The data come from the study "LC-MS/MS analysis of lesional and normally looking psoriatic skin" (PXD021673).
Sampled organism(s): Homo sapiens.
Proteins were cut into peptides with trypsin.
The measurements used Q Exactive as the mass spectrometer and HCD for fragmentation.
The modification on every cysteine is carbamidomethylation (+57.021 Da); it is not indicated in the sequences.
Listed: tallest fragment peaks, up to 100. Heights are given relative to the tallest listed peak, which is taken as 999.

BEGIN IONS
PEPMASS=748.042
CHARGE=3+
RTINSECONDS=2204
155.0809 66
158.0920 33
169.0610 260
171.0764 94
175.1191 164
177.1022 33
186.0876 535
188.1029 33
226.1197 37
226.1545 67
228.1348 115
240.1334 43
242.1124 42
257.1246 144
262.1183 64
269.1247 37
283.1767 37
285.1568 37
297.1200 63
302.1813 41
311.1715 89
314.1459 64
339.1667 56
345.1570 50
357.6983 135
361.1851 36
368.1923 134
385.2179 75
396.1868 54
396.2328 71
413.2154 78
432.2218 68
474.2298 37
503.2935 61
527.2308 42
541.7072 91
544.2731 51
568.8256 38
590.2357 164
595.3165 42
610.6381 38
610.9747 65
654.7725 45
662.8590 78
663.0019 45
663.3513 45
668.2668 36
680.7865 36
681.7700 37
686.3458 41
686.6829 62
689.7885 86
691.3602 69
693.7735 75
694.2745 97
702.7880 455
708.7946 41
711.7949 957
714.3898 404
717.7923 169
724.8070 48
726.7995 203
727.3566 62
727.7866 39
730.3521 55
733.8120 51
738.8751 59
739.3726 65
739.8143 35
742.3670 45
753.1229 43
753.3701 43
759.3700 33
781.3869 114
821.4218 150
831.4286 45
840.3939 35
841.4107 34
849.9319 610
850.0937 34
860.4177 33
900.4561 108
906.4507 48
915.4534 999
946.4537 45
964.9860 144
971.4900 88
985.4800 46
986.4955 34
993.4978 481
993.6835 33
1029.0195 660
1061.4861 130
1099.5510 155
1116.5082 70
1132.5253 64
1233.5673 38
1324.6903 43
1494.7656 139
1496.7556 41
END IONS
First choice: GQAGVMGFP[Oxidation]GPKGAAGEPGKAGER [99%]
Modifications: oxidation on P9 | Molecular formula: C95H152N30O31S | Protein match: Collagen alpha-1(I) chain (COL1A1, P02452) | Protein's organism: Homo sapiens
Peak labels:
m/z 155.08: int(GP)
m/z 158.09: a(2)
m/z 169.06: b(2)-NH3
m/z 171.08: int(P[Oxidation]G)
m/z 175.12: y(1)
m/z 186.09: b(2)
m/z 226.15: int(PK)
m/z 228.13: int(AGV)
m/z 257.12: b(3)
m/z 283.18: int(GPK)
m/z 297.12: b(4)-NH3
m/z 314.15: b(4)
m/z 345.16: int(GVMG)
m/z 357.70: y(7)²⁺
m/z 361.19: y(3)
m/z 385.22: a(5)
m/z 396.19: b(5)-NH3
m/z 413.22: b(5)
m/z 432.22: y(4)
m/z 527.23: b(6)-NH3
m/z 662.86: y(14)²⁺
m/z 686.35: y(22)³⁺
m/z 686.68: y(22)³⁺ M+1
m/z 691.36: y(15)²⁺
m/z 714.39: y(7)
m/z 738.88: y(16)-H2O²⁺
m/z 739.37: y(16)-NH3²⁺
m/z 742.37: prec-NH3³⁺
m/z 821.42: y(17)²⁺
m/z 849.93: y(18)²⁺
m/z 900.46: y(9)
m/z 906.45: y(19)-H2O²⁺
m/z 915.45: y(19)²⁺
m/z 964.99: y(20)²⁺
m/z 971.49: y(10)
m/z 993.50: y(21)²⁺
m/z 1029.02: y(22)²⁺
m/z 1099.55: y(12)
m/z 1324.69: y(14)
m/z 1494.77: y(16)